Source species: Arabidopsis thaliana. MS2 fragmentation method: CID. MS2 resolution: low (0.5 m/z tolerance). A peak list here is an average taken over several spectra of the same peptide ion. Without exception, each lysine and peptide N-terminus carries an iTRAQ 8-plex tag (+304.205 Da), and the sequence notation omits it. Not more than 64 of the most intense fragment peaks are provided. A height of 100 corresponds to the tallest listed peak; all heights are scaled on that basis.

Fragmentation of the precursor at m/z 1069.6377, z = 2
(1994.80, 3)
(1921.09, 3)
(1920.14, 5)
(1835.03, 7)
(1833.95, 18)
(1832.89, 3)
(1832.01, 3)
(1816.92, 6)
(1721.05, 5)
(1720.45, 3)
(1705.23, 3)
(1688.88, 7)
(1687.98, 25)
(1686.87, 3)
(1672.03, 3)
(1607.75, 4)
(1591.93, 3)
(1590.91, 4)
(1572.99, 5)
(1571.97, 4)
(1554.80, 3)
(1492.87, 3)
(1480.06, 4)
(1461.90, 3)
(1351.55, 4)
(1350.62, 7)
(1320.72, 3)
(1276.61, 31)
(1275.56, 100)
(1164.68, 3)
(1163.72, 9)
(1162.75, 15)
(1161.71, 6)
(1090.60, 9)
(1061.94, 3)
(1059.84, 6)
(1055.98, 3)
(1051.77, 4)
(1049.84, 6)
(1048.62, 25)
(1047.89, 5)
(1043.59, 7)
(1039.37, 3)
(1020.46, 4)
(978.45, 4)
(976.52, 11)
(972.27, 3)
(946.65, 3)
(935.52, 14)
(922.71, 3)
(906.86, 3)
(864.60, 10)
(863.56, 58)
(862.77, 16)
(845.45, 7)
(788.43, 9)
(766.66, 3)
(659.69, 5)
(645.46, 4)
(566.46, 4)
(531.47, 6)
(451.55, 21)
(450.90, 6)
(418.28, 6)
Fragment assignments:
ion	m/z
y2	566.46
y5	863.56
y6	976.52
y7	1090.60
y9	1350.62
y11	1607.75
y12	1721.05
b1	418.28
b2	531.47
b4	788.43
b5	935.52
b6	1048.62
b7	1162.75
b8	1275.56
b12	1687.98
y5-H2O	845.45
y10-H2O	1461.90
y11-NH3	1590.91
b11-H2O	1554.80
y5 isotope	864.60
b7 isotope	1163.72
b8 isotope	1276.61
y9 isotope	1351.55
y11-NH3 isotope	1591.93
b12 isotope	1688.88
Interpretation: LLQEFINIPSIDK (very strong)
Mods: only the fixed ones; Chemical formula: C85[13C]14H164N22[15N]2O27; Share of listed intensity explained: 65%; Backbone bonds with an ion: 9 of 12; Order taken from the database: Q3-E4, P9-I11